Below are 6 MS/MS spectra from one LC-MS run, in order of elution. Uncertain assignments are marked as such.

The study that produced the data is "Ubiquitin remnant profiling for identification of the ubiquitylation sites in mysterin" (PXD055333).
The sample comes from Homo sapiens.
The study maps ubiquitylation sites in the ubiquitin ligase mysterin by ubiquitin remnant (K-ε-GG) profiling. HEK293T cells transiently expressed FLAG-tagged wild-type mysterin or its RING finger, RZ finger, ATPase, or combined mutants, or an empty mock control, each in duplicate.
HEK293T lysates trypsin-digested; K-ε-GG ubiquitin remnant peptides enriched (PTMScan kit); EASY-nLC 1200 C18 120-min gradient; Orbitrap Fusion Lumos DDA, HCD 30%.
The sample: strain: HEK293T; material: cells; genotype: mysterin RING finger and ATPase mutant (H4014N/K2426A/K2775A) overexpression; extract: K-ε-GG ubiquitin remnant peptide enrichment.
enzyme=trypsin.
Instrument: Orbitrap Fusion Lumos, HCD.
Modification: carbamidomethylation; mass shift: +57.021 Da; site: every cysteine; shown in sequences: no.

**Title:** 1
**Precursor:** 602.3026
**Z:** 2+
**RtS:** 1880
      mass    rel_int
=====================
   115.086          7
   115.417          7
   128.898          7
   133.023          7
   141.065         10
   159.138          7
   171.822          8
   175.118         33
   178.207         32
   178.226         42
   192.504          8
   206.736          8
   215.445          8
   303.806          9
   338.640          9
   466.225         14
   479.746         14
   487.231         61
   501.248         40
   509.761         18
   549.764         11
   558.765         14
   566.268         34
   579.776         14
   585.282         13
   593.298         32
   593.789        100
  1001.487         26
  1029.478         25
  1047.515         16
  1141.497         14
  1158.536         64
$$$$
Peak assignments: none
Best candidate: no reliable match

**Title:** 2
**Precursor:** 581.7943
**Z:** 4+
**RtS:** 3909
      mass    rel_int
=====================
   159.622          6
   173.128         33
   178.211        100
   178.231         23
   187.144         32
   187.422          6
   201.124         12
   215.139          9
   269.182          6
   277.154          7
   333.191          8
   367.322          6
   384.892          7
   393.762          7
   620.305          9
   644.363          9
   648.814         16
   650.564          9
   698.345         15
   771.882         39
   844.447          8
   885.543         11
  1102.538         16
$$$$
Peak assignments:
333.191 → y2
771.882 → y12 2+
277.154 → b2
Best candidate: YIVSVGYQHDM(+15.99)IVNVWAWK [0.25] or other [0.75]

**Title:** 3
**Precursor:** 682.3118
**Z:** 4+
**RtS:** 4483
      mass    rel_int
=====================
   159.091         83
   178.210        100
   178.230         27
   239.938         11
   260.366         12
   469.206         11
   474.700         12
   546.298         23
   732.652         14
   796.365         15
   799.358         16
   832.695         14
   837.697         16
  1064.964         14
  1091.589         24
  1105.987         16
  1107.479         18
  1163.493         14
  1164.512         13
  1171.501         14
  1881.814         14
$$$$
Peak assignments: none
Best candidate: no reliable match

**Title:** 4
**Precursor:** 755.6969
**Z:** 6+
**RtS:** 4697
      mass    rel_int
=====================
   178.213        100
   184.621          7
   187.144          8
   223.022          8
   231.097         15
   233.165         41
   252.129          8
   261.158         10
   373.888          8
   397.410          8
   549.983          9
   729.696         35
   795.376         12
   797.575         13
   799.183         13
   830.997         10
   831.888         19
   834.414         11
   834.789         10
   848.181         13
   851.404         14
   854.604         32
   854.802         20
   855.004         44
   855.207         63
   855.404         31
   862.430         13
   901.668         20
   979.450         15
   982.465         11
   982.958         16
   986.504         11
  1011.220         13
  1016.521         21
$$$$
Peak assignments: none
Best candidate: no peptide assigned

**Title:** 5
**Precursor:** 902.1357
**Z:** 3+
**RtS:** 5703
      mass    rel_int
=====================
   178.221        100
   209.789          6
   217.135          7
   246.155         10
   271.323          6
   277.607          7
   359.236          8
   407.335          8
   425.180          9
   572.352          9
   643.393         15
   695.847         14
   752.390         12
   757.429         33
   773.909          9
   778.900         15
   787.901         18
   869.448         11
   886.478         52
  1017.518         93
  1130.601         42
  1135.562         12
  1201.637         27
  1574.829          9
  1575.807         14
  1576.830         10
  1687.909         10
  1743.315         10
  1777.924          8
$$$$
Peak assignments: none
Best candidate: no confident match

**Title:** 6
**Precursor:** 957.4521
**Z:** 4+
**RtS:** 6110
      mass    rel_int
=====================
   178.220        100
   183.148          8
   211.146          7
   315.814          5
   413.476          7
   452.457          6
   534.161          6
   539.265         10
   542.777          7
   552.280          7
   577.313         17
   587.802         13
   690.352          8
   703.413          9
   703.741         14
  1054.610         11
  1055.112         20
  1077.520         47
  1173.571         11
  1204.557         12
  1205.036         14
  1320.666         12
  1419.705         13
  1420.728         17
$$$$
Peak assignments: none
Best candidate: unassigned